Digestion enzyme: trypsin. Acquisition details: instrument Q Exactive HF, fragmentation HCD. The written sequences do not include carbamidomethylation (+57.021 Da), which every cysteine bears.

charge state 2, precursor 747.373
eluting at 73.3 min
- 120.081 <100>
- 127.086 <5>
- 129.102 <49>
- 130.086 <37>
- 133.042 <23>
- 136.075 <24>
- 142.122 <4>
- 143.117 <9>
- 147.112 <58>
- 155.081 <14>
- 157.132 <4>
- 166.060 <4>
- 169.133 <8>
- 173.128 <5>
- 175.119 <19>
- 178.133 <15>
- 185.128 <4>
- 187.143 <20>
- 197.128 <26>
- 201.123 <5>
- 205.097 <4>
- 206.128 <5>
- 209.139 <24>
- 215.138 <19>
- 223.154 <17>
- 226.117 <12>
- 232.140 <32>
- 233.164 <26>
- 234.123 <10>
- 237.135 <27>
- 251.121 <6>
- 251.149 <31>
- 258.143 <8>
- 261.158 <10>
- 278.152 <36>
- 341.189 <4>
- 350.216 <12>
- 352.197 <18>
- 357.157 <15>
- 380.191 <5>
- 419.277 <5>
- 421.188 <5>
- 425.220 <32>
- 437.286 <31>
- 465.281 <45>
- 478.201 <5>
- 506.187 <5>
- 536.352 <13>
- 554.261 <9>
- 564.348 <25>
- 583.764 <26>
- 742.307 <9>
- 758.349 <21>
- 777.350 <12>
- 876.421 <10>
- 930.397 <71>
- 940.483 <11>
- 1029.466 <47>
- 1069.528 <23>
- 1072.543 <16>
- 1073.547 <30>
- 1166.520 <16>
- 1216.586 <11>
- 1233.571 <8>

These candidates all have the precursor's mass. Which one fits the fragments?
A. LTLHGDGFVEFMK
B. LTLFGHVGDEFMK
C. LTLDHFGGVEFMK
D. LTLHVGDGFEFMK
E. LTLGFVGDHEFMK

Best fit: D

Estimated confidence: very high
Explained peaks: 120.08 Imm-F, 129.10 y1-H2O, 130.09 y1-NH3, 147.11 y1, 187.14 a2, 197.13 b2-H2O, 205.10 GF internal, 209.14 HV-CO internal, 215.14 b2, 223.15 LH-CO internal, 237.14 HV internal, 251.15 LH internal, 278.15 y2, 350.22 LHV internal, 352.20 TLH internal, 425.22 y3, 437.29 a4, 465.28 b4, 536.35 a5, 554.26 y4, 564.35 b5, 583.76 y10²⁺, 758.35 y6, 930.40 y8, 940.48 b9, 1029.47 y9, 1069.53 b10, 1166.52 y10, 1216.59 b11